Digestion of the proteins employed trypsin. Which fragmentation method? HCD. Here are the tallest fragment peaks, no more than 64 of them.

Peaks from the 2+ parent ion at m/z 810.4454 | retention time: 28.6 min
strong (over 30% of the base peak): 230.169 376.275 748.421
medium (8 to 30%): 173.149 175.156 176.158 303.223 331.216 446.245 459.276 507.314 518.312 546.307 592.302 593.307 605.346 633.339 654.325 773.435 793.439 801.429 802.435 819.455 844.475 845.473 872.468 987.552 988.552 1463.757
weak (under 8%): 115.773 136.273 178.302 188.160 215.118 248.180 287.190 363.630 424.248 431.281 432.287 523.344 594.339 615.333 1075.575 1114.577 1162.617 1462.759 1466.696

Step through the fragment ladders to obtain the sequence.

The neutral mass of the precursor (m/z 810.4454, 2+) is 1618.876 Da.

The y ions, taken from the C-terminus, build up from water plus a proton (19.018):
y1 376.275: +357.257 = K(+229.16)
y2 507.314: +131.039 = M
y3 594.339: +87.025 = S
y5 748.421: +154.082 = maybe G + P; order not shown
y6 819.455: +71.034 = A
y8 987.552: +168.097 = maybe A + P; order not shown
Remaining mass between the last y ion and MH+: 632.33 = an unresolved gap

Starting from a proton (1.007), the b series reads from the N-terminus:
b1 331.216: +330.209 = T with the terminal +229.16
b2 459.276: +128.060 = Q
b3 546.307: +87.031 = S
b4 633.339: +87.032 = S
b6 801.429: +168.090 = maybe A + P; order not shown
b7 872.468: +71.039 = A

The steps fix (tmt)-TQSS(168.090 Da)A(154.082 Da)SMK(tmt), where a mass stands for residues that they leave open.

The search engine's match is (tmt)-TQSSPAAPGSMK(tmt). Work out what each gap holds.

168.090 Da is PA, whose residues add up to 168.090.
154.082 Da is PG, whose residues add up to 154.074.
Total: 1618.875 Da calculated, 1618.876 Da from the precursor.

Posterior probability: 99%
Annotated peaks: intact tag (230.169), y5 (748.421), y1 (376.275), b4 (633.339), b7 (872.468), y6-NH3 (802.435), b1 (331.216), b6 (801.429), b2 (459.276), a4 (605.346), b3 (546.307), y8 (987.552), a1 (303.223), y6 (819.455), y2 (507.314), a3 (518.312), a6 (773.435), a7 (844.475), a2 (431.281), b4-H2O (615.333), y3 (594.339)